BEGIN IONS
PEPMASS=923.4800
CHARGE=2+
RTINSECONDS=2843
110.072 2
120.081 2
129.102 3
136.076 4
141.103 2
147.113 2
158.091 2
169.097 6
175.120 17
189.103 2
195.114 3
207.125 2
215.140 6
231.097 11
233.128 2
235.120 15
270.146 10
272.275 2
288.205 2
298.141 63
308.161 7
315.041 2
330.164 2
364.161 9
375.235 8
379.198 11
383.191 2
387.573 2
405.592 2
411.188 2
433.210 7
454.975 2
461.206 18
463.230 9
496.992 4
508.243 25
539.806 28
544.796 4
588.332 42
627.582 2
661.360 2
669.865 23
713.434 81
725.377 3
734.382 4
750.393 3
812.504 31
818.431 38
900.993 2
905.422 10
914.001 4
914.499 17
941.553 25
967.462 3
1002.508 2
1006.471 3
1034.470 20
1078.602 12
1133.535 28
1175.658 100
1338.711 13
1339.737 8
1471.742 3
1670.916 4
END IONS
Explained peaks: 1175.658 y10 | 713.434 y6 | 298.141 int PAE | 588.332 y10^2+ | 818.431 y14^2+ | 812.504 y7 | 1133.535 b10 | 539.806 y9^2+ | 941.553 y8 | 508.243 b5 | 669.865 y11^2+ | 1034.470 b9 | 461.206 int PAEY | 175.120 y1 | 235.120 int PH | 1338.711 y11 | 1078.602 y9 | 379.198 b4 | 905.422 b8 | 463.230 int PHEV | 364.161 int PHE | 375.235 y3 | 308.161 b3 | 169.097 int PA | 136.076 immonium Y | 734.382 y12^2+ | 1006.471 a9 | 725.377 y12-H2O^2+ | 1471.742 b13 | 110.072 immonium H | 288.205 y2 | 141.103 int PA-CO | 661.360 y11-NH3^2+ | 158.091 y1-NH3 | 207.125 int PH-CO
Sequence: (pyro)-QVPAEYPHEVPQISIR (secure, 99%)
Modifications: cyclisation to pyroglutamate on the N-terminus
Theoretical neutral mass: 1844.9421 Da
Mass error: +1.8 ppm
Matched intensity: 85%
Bonds covered: 12 of 15
From protein: E3 ubiquitin-protein ligase RNF25 (RNF25, Q96BH1)
Taxon: Homo sapiens
Neutral mass: 1844.945 Da
Residues the ladder does not order: Q1-V2, P11-I13

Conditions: Material from Homo sapiens was analysed. Fragmentation was carried out by HCD.